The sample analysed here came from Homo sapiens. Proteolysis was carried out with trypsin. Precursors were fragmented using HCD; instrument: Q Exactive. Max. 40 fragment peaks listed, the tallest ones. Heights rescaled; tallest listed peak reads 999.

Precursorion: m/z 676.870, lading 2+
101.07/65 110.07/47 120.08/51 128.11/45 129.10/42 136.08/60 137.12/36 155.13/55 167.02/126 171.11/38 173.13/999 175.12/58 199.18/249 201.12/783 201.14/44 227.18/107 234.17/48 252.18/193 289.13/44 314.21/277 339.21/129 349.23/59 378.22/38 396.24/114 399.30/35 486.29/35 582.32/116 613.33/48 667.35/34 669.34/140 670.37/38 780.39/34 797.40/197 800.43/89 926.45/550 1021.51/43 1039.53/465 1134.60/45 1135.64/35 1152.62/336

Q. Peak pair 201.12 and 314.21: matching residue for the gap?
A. Between the peaks lies a gap of 113.09, matching leucine or isoleucine (L/I), for which the residue mass is 113.08.

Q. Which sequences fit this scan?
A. TVIIEQSWGSPK(+8.01) (confidence 99%)

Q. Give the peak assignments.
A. {"y1": 155.13, "y2": 252.18, "y3": 339.21, "y4": 396.24, "y5": 582.32, "y6": 669.34, "y7": 797.40, "y8": 926.45, "y9": 1039.53, "y10": 1152.62, "b2": 201.12, "b3": 314.21, "y1-H2O": 137.12, "y2-H2O": 234.17, "y4-H2O": 378.22, "y7-NH3": 780.39, "y9-H2O": 1021.51, "y10-H2O": 1134.60, "a2": 173.13, "II-CO internal": 199.18, "II internal": 227.18, "imm. Q": 101.07}

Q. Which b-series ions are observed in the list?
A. b2 and b3.